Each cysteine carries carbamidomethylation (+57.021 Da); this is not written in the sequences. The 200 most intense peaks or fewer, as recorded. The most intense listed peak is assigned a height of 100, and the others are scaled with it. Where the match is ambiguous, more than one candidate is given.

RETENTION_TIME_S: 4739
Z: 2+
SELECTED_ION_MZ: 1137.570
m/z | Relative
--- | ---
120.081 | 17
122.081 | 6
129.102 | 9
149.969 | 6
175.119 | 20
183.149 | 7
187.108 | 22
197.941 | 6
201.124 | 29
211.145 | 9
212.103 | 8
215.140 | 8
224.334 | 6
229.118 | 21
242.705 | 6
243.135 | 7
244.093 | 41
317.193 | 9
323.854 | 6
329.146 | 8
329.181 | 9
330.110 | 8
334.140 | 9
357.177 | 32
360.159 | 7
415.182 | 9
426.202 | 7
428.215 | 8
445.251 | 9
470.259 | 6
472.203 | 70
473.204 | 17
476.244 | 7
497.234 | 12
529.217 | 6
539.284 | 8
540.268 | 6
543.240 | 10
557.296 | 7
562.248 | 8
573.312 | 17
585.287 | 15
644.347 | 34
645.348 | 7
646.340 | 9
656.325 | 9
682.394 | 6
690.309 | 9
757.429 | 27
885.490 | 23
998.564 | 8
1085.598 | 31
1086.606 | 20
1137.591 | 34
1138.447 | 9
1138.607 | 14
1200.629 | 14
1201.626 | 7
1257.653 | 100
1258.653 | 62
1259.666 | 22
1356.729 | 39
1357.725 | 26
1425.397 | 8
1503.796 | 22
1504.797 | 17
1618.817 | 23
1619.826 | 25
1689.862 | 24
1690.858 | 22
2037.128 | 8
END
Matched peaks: immonium F (120.081), y1 (175.119), a2 (201.124), b2 (229.118), QD internal (244.093), y3 (317.193), a3 (329.181), ADF internal (334.140), b3 (357.177), DIAD internal (415.182), QDIA internal (428.215), y4 (445.251), IQDI internal (470.259), b4 (472.203), b4 M+1 (473.204), a5 (557.296), y5 (573.312), b5 (585.287), y6 (644.347), y6 M+1 (645.348), b6 (656.325), y7 (757.429), y8 (885.490), y9 (998.564), y10 (1085.598), y10 M+1 (1086.606), y11 (1200.629), y11 M+1 (1201.626), y12 (1257.653), y12 M+1 (1258.653), y12 M+2 (1259.666), y13 (1356.729), y13 M+1 (1357.725), y14 (1503.796), y14 M+1 (1504.797), y15 (1618.817), y15 M+1 (1619.826), y16 (1689.862), y16 M+1 (1690.858)
Assignment: DIQDIADFVGDSLQLAQQAAR [0.99]
Modifications: none | Elemental formula: C97H156N28O35 | Calculated mass: 2273.1288 Da | Explained intensity: 76% | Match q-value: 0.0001 | Protein: Quinolinate synthase (nadA, A0A857DM01) | Protein positions: 35-55 | Protein's organism: Dehalobacter restrictus | Observed mass: 2273.125 Da | Residues whose order the peaks leave open: D1-I2

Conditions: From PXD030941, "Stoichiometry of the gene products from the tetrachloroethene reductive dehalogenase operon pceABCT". Taxon: Dehalobacter restrictus. Cell-free extracts and soluble and membrane fractions from cultures grown on H2 with tetrachloroethene were analysed by discovery shotgun proteomics. These runs guided peptide selection for a targeted, heavy-peptide quantification. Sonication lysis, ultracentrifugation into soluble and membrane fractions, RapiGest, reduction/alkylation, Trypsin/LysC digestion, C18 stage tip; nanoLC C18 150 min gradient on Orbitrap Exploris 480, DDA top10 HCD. Enzymatic digestion was performed using trypsin. Fragmentation: HCD; instrument: Orbitrap Exploris 480.